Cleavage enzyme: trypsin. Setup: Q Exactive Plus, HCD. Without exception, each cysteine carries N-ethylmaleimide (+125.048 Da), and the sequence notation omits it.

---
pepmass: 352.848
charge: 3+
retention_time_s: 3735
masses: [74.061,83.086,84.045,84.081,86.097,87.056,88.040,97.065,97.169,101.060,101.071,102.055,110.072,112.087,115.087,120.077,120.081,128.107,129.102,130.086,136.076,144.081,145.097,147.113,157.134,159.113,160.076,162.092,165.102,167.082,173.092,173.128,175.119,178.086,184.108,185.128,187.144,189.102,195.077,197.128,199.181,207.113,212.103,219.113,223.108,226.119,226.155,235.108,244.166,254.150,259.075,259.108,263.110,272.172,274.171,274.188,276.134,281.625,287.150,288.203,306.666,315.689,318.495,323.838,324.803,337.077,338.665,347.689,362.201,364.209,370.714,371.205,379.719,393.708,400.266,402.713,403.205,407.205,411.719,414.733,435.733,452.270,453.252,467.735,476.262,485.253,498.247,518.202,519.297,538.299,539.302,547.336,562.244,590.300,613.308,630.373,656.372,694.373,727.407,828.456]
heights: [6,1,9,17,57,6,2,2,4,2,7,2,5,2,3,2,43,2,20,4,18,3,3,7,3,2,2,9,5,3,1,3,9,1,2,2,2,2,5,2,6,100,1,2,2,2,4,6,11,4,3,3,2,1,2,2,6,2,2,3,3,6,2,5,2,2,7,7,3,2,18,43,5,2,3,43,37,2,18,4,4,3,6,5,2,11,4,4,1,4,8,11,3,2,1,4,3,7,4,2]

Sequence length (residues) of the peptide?
Residues: 8.

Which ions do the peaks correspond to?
{"y1++": 74.061, "imm Q-NH3": 84.045, "imm K-NH3": 84.081, "imm Q": 101.071, "imm R-NH3": 112.087, "imm F": 120.081, "y1-H2O+": 129.102, "y1-NH3+": 130.086, "y1+": 147.113, "a2+": 207.113, "y2-H2O+": 226.155, "b2+": 235.108, "y2+": 244.166, "y4++": 274.171, "y5-CH4SO++": 315.689, "y7+++": 323.838, "y5++": 347.689, "y6-CH4SO++": 379.719, "y3+": 400.266, "y6-NH3++": 403.205, "y6++": 411.719, "y7-CH4SO++": 453.252, "y7++": 485.253, "y4+": 547.336, "y5-CH4SO+": 630.373, "y5+": 694.373}

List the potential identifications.
SFQM[+15.9949]FRPK, 99%